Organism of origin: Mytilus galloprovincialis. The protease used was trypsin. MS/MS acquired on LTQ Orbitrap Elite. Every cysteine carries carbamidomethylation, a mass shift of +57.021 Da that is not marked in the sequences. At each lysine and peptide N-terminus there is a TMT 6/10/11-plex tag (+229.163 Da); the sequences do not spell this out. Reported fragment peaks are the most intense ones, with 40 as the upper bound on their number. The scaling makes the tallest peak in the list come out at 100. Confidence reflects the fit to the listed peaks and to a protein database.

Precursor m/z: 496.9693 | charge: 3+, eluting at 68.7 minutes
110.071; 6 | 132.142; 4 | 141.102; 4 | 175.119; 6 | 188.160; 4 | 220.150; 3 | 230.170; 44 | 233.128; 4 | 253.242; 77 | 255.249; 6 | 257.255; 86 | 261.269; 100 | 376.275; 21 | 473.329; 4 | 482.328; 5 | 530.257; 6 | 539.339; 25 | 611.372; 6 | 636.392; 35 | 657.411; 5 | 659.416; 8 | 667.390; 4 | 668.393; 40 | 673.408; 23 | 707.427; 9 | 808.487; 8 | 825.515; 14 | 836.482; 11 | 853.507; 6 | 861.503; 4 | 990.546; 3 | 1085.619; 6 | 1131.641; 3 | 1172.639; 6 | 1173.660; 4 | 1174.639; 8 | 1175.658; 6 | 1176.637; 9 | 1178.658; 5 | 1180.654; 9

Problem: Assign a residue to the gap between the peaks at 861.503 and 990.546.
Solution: A difference of 129.043 is observed; it matches glutamate (E), residue mass 129.043.

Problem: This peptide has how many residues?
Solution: 9 residues.

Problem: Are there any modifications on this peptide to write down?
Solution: No, none.

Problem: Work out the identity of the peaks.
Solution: {"y1 +K": 376.28, "y2 +Y": 539.34, "y3 +P": 636.39, "y4 +A": 707.43, "y6 +GP": 861.50, "y7 +E": 990.55, "b6": 853.51, "b2-NH3": 482.33, "b3-NH3": 611.37, "b4-NH3": 668.39, "b6-NH3": 836.48, "a6": 825.52, "intact tag": 230.17}

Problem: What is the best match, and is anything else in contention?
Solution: LREGPAPYK
Confidence: 99%

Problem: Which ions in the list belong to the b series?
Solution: b6.

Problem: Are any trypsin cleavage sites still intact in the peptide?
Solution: Yes: after R2 (1 in all).

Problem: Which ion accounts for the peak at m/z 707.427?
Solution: The peak at m/z 707.427 is y4: the last 4 residues (APYK), charge 1+.

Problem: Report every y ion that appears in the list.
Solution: y1, y2, y3, y4, y6 and y7.